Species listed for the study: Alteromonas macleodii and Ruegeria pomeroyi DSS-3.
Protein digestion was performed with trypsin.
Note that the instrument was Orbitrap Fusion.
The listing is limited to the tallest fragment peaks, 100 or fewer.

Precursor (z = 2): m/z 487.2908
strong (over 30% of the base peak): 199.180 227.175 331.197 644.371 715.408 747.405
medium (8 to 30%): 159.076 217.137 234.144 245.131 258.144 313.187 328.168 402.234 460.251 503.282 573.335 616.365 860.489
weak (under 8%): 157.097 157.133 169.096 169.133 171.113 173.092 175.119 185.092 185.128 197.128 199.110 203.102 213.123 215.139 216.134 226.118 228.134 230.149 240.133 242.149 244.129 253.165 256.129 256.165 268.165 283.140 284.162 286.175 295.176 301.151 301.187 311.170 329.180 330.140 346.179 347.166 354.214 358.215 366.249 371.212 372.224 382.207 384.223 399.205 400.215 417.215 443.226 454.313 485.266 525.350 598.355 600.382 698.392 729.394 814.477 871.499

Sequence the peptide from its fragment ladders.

The neutral mass is 972.567 Da for the 2+ precursor at m/z 487.2908.

Stepping through the y ions from the C-terminus, beginning from water plus a proton (19.018):
y2 234.144: +215.126 = a gap that could be K + S
y3 331.197: +97.053 = P
y4 402.234: +71.037 = A
y5 503.282: +101.048 = T
y6 616.365: +113.083 = L/I
y7 747.405: +131.040 = M
y8 860.489: +113.084 = L/I
From the last y ion to the intact peptide (MH+): 113.09 = L/I

Beginning at a proton (1.007), read the b ions from the N-terminus:
b2 227.175: +226.168 = perhaps L/I + L/I
b3 358.215: +131.040 = M

Combined: LLMLTAP{215.126}. These steps give only the mass of each gap. Any L could be I.

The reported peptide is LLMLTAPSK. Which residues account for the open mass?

215.126 Da is SK, whose residues add up to 215.127.
Its calculated mass is 972.568 Da, and the precursor gives 972.567.

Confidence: 99%
Fragment matches: 234.144 [y_2], 331.197 [y_3], 402.234 [y_4], 503.282 [y_5], 616.365 [y_6], 747.405 [y_7], 860.489 [y_8], 227.175 [b_2], 358.215 [b_3], 216.134 [y_2-H2O], 313.187 [y_3-H2O], 384.223 [y_4-H2O], 485.266 [y_5-H2O], 598.355 [y_6-H2O], 729.394 [y_7-H2O], 199.180 [a_2], 157.097 [PS-CO internal], 169.096 [AP internal], 173.092 [TA internal], 185.092 [PS internal], 197.128 [LT-H2O internal], 215.139 [LT internal], 217.137 [LM-CO internal], 245.131 [LM internal], 256.129 [APS internal], 268.165 [LTA-H2O internal], 286.175 [LTA internal], 328.168 [MLT-H2O internal], 346.179 [MLT internal], 417.215 [MLTA internal]
Probable co-eluting peptide: TGVAALLRGD/2 at m/z 486.78, with 159.076 [b_2], 258.144 [b_3], 329.180 [b_4], 347.166 [y_3], 400.215 [b_5], 460.251 [y_4], 573.335 [y_5], 644.371 [y_6], 715.408 [y_7], 814.477 [y_8], 871.499 [y_9]